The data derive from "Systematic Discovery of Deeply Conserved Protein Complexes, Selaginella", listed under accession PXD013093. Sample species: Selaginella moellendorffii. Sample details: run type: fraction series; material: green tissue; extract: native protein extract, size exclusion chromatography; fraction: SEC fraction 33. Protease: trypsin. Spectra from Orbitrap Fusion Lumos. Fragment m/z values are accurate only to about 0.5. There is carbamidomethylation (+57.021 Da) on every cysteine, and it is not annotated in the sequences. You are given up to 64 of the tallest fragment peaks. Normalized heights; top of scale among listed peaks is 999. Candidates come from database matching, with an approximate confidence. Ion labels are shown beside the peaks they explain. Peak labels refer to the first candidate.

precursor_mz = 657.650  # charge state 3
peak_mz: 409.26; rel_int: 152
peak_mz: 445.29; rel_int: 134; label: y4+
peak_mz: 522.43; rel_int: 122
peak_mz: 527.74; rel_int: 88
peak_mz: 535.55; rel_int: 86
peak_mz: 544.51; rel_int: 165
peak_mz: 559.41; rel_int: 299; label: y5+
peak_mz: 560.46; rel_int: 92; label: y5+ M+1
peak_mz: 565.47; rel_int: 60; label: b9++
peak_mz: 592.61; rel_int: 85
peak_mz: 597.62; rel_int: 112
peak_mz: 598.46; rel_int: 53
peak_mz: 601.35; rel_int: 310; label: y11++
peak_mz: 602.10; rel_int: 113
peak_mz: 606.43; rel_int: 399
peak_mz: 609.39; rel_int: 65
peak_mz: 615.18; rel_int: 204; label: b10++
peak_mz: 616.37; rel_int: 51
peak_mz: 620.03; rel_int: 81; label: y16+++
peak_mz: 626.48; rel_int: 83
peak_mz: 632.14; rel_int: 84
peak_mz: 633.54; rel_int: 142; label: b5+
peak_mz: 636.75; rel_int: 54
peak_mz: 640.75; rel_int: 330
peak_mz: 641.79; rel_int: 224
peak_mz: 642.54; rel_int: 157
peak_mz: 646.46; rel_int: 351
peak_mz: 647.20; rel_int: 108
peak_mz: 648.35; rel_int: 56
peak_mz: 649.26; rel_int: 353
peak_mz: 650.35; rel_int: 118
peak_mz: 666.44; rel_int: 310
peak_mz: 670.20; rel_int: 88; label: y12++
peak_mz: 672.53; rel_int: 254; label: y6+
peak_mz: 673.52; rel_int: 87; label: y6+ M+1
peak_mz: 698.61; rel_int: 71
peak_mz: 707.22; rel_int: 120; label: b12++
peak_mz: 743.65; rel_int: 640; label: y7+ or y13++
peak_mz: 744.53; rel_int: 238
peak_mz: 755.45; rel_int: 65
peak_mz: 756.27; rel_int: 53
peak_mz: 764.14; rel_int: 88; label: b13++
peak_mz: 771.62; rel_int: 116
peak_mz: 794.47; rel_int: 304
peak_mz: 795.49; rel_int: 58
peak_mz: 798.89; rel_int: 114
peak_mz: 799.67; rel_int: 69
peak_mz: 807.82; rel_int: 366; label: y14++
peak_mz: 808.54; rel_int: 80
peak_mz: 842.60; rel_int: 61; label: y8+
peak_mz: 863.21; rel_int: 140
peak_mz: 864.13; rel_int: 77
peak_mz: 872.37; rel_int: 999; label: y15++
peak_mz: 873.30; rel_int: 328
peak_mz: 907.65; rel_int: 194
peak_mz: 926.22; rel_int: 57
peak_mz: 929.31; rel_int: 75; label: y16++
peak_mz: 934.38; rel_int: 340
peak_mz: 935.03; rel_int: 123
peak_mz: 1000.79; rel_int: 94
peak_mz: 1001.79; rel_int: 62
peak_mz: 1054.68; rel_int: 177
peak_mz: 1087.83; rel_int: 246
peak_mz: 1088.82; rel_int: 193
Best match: NNEQFHPDFVAINPNSK [99%]
Chemical formula: C87H127N25O28; Theoretical neutral mass: 1969.9282 Da; Share of listed intensity explained: 37%; Cleavages seen: 10 of 16; Measured neutral mass: 1969.928 Da